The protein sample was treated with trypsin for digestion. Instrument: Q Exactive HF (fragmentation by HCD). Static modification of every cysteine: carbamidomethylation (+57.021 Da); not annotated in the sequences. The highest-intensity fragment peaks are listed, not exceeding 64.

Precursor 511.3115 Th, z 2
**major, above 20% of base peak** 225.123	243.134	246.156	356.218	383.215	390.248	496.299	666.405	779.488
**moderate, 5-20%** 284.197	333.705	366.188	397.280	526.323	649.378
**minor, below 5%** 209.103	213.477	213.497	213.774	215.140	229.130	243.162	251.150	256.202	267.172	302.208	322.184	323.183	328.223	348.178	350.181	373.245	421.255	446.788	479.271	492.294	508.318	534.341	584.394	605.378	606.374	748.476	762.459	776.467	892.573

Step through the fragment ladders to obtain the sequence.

Precursor record: m/z 511.3115 | charge 2+ | neutral mass 1020.608 Da.

y series, C-terminal residue first, counted from water plus a proton (19.018):
y2 246.156: +227.138 = a gap that may be A + R, or L/I + N, or Q + V (this step gives no order)
y3 383.215: +137.059 = H
y4 496.299: +113.084 = L/I
y(n) 666.405: +170.106 = a gap that may be A + V, or G + L/I (this step gives no order)
y(n) 779.488: +113.083 = L/I
y(n) 892.573: +113.085 = L/I
Subtracting the last y ion from MH+: 129.04 = a gap consistent with E

The b-ion series, read from the N-terminus, with a start of 1.007 (one proton):
b2 243.134: +242.127 = a gap that may be E + L/I, or K + N (this step gives no order)
b3 356.218: +113.084 = L/I
b(n) 526.323: +170.105 = a gap that may be A + V, or G + L/I (this step gives no order)
b(n) 776.467: +250.144 = a gap that may be H + L/I (this step gives no order)
Remaining mass between the last b ion and MH+ - H2O: 227.14 = a gap that may be A + R, or L/I + N, or Q + V (this step gives no order)

Putting the steps together: <129.04>LL<170.105>LH<227.138>. This is not a full sequence. Mass does not tell L from I, so L stands for either.

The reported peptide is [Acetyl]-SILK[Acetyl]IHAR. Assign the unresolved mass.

[Acetyl]-S accounts for the 129.04 gap (calc. 129.043).
K[Acetyl] accounts for the 170.105 gap (calc. 170.106).
AR accounts for the 227.138 gap (calc. 227.138).
Peptide mass: 1020.608 Da (calculated).

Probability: 99%
Interpreted peaks:
mz,ion
209.103,internal-HA
215.140,a_2
225.123,b_2-H2O
229.130,y_2-NH3
243.134,b_2
246.156,y_2
251.150,internal-IH
256.202,internal-LK[Acetyl]-CO
284.197,internal-LK[Acetyl]
328.223,a_3
333.705,y_5++
356.218,b_3
366.188,y_3-NH3
383.215,y_3
390.248,y_6++
397.280,internal-ILK[Acetyl]
421.255,internal-K[Acetyl]IH
446.788,y_7++
479.271,y_4-NH3
492.294,internal-K[Acetyl]IHA
496.299,y_4
508.318,b_4-H2O
526.323,b_4
534.341,internal-LK[Acetyl]IH
649.378,y_5-NH3
666.405,y_5
748.476,a_6
762.459,y_6-NH3
776.467,b_6
779.488,y_6
892.573,y_7